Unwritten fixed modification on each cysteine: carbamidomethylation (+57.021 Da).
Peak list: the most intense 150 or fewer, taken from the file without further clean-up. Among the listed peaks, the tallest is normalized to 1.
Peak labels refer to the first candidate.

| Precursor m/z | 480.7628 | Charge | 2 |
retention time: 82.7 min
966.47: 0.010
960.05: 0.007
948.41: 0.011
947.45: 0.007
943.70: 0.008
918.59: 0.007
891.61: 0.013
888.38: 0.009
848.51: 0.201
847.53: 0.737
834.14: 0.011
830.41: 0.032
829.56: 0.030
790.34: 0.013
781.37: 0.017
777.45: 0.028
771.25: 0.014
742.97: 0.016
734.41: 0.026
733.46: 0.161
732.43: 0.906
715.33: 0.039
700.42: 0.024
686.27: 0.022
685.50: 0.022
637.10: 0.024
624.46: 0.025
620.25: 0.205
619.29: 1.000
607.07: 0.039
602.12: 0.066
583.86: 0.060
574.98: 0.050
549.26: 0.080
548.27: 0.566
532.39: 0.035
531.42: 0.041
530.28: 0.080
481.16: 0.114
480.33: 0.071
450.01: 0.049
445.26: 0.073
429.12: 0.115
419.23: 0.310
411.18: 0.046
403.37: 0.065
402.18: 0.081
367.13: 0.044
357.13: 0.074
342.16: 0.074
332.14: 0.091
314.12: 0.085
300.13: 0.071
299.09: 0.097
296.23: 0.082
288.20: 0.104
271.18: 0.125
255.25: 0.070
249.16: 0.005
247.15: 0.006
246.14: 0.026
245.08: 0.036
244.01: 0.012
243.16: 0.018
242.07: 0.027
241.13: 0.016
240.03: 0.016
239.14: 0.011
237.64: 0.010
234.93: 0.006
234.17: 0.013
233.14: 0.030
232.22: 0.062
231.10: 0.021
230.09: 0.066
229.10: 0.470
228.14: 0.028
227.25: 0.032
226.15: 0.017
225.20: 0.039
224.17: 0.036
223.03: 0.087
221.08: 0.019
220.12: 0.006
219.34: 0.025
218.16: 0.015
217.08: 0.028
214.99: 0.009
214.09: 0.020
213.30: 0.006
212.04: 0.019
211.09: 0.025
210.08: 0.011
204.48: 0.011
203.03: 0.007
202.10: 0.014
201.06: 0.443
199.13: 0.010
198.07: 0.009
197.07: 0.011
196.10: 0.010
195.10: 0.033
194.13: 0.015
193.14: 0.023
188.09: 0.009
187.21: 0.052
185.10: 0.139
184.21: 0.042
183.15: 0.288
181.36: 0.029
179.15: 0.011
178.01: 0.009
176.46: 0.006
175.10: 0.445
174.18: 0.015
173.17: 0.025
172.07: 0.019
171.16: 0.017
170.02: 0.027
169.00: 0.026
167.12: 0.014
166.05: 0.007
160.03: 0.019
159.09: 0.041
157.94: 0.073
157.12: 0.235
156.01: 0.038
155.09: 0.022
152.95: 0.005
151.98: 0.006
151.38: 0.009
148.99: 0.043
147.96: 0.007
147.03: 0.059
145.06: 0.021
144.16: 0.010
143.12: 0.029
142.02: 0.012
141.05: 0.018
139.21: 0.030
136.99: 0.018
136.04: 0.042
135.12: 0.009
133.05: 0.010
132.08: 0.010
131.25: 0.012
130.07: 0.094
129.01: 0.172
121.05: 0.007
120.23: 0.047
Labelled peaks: y1 +R at 175.10; y2 +L at 288.20; y3 +M at 419.23; y4 +E at 548.27; y5 +A at 619.29; y6 +L at 732.43; y7 +D at 847.53; b2 +LD at 229.10; b3 +L at 342.16; y1-H2O at 157.12; y2-NH3 at 271.18; y3-NH3 at 402.18; y4-H2O at 530.28; y6-NH3 at 715.33; y7-NH3 at 830.41; b2-H2O at 211.09; a2 at 201.06; a3 at 314.12; y4 iso1 at 549.26; y5 iso1 at 620.25; y6 iso1 at 733.46; y7 iso1 at 848.51
Match: LDLAEMLR 0.99
PTMs: none
Formula: C41H73N11O13S
Mass error: +0.0 ppm
Matched intensity: 60%
Backbone bonds with an ion: 7 of 7
Source protein: Transcriptional regulatory protein PdtaR (MSMEG_3246, A0QXB9)
Protein positions: 25-32
Order taken from the database: none

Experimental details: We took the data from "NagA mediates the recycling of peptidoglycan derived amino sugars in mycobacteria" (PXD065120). Material from Mycolicibacterium smegmatis was analysed. The protein sample was treated with trypsin for digestion. Note that the instrument was Orbitrap Fusion. Expect fragment mass errors of up to 0.5 m/z.